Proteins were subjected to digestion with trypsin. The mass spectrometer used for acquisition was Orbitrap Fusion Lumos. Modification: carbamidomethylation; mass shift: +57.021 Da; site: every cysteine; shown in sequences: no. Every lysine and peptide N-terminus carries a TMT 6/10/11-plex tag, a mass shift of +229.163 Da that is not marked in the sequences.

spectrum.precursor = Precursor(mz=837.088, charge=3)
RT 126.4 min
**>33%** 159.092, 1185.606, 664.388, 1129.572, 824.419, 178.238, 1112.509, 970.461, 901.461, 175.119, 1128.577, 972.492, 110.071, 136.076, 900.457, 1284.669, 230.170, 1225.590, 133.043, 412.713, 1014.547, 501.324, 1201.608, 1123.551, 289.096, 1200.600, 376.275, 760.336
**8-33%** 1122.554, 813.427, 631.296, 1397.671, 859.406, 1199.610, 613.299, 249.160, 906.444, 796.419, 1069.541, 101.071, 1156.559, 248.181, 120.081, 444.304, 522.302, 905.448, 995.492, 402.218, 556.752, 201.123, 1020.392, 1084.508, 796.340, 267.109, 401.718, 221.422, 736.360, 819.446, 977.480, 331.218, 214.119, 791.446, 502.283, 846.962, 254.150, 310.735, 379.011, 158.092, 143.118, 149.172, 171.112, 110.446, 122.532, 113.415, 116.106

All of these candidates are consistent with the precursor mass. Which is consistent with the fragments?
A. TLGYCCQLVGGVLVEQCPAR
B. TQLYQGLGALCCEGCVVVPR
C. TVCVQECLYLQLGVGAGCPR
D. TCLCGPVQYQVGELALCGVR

The answer is A.

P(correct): 99%
Identified fragments: immonium Q = 101.071 | immonium C(cam) = 133.043 | immonium Y = 136.076 | y(1)-NH3 = 158.092 | y(1) = 175.119 | internal VGG = 214.119 | intact tag = 230.170 | b(1) = 331.218 | b(2) = 444.304 | b(3) = 501.324 | y(5) = 631.296 | b(4) = 664.388 | y(6) = 760.336 | a(5) = 796.419 | b(5) = 824.419 | y(7) = 859.406 | y(8) = 972.492 | a(7) = 1084.508 | b(7) = 1112.509 | y(10) = 1128.577 | y(11) = 1185.606 | b(8) = 1225.590 | y(12) = 1284.669